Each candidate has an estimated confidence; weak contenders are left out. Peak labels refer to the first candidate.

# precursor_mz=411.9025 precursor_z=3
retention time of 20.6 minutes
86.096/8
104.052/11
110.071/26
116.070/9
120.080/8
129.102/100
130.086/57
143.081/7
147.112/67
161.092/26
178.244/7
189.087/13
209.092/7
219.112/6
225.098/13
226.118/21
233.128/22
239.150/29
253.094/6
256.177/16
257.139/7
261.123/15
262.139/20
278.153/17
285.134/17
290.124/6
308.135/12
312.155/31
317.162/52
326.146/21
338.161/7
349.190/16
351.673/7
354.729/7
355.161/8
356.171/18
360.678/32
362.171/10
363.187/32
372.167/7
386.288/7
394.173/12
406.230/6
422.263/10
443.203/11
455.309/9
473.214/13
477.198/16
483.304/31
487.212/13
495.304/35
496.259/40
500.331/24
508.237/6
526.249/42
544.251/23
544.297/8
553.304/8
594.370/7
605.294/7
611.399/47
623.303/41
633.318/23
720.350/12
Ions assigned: 86.096 = immonium L/I | 120.080 = b2-NH3++ | 129.102 = y1-H2O | 130.086 = y1-NH3 | 147.112 = y1 | 239.150 = b2-NH3 | 256.177 = b2 | 262.139 = y2 | 312.155 = y5++ | 354.729 = b6++ | 362.171 = int. PYT | 363.187 = y3 | 406.230 = parent-NH3+++ | 455.309 = a4 | 477.198 = int. PYTD | 483.304 = b4 | 508.237 = y4-H2O | 526.249 = y4 | 544.297 = b9++ | 594.370 = b5-NH3 | 605.294 = y5-H2O | 611.399 = b5 | 623.303 = y5
Best match: VRLNKPYTDK
Match confidence: 99%
Modified residues: none
Molecular formula: C55H92N16O16
Intensity explained: 48%
Precursor neutral mass: 1232.686 Da
Likely also present: TSHFAMK (2+, m/z 411.20): 189.087 = b2 | 278.153 = y2 | 326.146 = b3 | 349.190 = y3 | 473.214 = b4 | 496.259 = y4 | 544.251 = b5 | 633.318 = y5 | 720.350 = y6

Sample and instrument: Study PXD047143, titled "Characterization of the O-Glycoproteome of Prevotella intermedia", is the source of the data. Biological source: Prevotella intermedia ATCC 25611 = DSM 20706. Proteins were subjected to digestion with trypsin. Spectra were acquired on Orbitrap Fusion Lumos.